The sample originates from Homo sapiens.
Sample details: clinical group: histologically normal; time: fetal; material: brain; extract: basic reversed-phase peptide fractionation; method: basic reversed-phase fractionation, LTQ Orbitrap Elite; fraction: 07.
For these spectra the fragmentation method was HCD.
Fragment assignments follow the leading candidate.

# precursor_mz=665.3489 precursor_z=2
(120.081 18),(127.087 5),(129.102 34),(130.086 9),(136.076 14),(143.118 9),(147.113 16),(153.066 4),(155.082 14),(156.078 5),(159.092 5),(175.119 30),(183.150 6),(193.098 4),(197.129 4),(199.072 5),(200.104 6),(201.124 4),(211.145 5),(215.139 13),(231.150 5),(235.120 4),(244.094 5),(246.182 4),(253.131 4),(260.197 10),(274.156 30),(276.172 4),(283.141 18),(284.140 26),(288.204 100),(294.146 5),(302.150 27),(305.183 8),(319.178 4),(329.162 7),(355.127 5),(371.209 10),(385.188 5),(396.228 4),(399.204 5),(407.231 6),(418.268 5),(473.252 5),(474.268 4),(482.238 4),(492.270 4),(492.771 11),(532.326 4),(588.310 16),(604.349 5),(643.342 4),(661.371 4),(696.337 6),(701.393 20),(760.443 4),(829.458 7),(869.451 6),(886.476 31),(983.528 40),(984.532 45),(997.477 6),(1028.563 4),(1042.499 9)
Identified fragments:
* 120.081 = immonium F
* 175.119 = y1
* 283.141 = PGQ internal
* 288.204 = y2
* 302.150 = FPG internal
* 396.228 = PGQL internal
* 474.268 = y4
* 492.270 = y9^2
* 588.310 = y5
* 701.393 = y6
* 829.458 = y7
* 869.451 = y8-NH3
* 886.476 = y8
* 983.528 = y9
* 984.532 = y9 iso1
* 1042.499 = b9
Peptide matches:
- [Carbamyl]-RFPGQLNADLR, 90%
Chemical formula: C57H92N20O17 | Calculated monoisotopic mass: 1328.6949 Da | Error: -8.8 ppm | Residues the ladder does not order: R1-F2, A8-D9